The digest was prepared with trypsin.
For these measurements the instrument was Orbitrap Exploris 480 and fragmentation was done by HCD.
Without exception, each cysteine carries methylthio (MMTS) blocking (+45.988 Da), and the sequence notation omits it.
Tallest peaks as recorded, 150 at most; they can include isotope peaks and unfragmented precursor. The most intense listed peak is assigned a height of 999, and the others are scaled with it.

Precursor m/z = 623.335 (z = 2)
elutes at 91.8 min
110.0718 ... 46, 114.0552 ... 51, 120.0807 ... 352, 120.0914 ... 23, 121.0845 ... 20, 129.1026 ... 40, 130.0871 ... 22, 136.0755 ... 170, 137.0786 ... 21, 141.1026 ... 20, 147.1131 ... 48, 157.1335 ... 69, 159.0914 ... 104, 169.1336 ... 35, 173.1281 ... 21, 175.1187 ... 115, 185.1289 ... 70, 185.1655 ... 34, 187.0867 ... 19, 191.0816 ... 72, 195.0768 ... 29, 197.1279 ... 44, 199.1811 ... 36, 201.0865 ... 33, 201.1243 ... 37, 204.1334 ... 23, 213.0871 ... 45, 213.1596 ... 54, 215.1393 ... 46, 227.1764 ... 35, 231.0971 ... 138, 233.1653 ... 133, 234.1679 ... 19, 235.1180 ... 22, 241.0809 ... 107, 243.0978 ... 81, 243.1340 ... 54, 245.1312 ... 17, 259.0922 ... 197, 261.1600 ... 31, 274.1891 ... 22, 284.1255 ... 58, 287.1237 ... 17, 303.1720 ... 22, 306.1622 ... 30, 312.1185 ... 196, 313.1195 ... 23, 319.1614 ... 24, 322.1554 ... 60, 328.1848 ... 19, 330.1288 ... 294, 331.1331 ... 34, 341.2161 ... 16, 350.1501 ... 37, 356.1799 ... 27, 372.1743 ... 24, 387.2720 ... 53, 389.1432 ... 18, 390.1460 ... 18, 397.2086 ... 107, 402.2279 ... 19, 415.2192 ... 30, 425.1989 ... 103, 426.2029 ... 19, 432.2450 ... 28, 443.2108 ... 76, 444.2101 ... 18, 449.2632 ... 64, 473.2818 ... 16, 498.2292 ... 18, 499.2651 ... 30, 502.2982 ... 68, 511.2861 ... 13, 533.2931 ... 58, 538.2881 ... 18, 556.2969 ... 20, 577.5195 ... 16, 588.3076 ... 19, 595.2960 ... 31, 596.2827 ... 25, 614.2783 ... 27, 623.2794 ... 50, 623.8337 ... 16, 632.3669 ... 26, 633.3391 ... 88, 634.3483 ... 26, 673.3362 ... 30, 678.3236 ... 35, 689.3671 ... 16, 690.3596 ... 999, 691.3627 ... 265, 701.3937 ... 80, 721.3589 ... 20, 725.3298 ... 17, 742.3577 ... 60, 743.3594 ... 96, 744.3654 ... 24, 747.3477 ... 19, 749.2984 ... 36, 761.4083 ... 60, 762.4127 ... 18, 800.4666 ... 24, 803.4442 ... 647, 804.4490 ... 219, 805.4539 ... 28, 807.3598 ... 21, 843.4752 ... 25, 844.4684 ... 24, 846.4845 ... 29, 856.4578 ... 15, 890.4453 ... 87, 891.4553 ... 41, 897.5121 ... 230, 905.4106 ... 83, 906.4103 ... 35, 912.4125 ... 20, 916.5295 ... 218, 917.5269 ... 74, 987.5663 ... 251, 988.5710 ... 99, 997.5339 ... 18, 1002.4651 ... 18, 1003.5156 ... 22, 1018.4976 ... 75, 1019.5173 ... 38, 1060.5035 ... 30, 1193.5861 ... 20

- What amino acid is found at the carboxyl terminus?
  Arginine, symbol R.

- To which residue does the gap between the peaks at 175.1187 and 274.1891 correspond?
  Difference 99.0704, in line with valine (V) (residue mass 99.0684).

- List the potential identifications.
  EEALLGMDLVR
ID confidence: 90%

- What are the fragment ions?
    175.1187 y1
  274.1891 y2
  387.2720 y3
  502.2982 y4
  633.3391 y5
  690.3596 y6
  803.4442 y7
  402.2279 y7++
  916.5295 y8
  987.5663 y9
  259.0922 b2
  330.1288 b3
  443.2108 b4
  556.2969 b5
  673.3362 y6-NH3
  241.0809 b2-H2O
  312.1185 b3-H2O
  425.1989 b4-H2O
  538.2881 b5-H2O
  231.0971 a2
  415.2192 a4
  157.1335 int AL-CO
  185.1289 int AL
  185.1655 int LV-CO
  199.1811 int LL-CO
  201.0865 int EA
  213.1596 int LV
  227.1764 int LL
  328.1848 int DLV
  313.1195 b3-H2O M+1
  331.1331 b3 M+1
  426.2029 b4-H2O M+1
  444.2101 b4 M+1
  634.3483 y5 M+1
  691.3627 y6 M+1
  804.4490 y7 M+1
  805.4539 y7 M+2
  917.5269 y8 M+1
  988.5710 y9 M+1

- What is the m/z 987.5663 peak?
  The peak at m/z 987.5663 is the ion y9, which here means the last 9 residues (ALLGMDLVR), charge 1+.

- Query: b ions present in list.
  b2, b3, b4 and b5.